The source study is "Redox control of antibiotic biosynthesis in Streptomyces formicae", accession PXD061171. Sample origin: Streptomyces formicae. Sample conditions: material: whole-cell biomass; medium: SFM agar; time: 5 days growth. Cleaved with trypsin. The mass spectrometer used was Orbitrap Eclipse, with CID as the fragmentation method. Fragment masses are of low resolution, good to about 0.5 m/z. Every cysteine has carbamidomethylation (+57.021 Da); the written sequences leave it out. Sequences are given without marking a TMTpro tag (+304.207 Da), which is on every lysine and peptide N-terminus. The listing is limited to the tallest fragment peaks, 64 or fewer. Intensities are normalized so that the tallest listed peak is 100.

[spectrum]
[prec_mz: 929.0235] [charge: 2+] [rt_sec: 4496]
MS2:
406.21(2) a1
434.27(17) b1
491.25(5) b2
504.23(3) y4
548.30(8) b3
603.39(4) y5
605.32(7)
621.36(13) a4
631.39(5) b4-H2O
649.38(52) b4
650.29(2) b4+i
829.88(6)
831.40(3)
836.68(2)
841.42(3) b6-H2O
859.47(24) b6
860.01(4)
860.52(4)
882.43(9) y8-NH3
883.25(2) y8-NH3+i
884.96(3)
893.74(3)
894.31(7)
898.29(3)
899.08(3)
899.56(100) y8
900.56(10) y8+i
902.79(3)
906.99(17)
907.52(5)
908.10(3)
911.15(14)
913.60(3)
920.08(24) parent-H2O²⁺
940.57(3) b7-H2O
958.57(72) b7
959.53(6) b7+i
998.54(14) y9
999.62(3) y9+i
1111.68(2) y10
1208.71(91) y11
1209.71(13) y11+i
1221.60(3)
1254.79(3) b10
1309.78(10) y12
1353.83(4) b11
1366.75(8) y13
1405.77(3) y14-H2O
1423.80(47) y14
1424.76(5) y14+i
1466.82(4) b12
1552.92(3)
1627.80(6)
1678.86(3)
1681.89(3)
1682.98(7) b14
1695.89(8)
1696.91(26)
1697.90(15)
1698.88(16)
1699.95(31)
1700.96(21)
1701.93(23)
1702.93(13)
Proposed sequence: EGGTPLVPAQVLSER (almost certain)
Elemental formula: C75[13C]7H138N20[15N]2O26
Precursor error: -0.2 ppm
Intensity explained: 69%
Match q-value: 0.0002
Protein match: Threonine synthase (KY5_5473, A0A291QFK9)
Location: 29-43
Residues whose order the peaks leave open: P8-Q10, S13-E14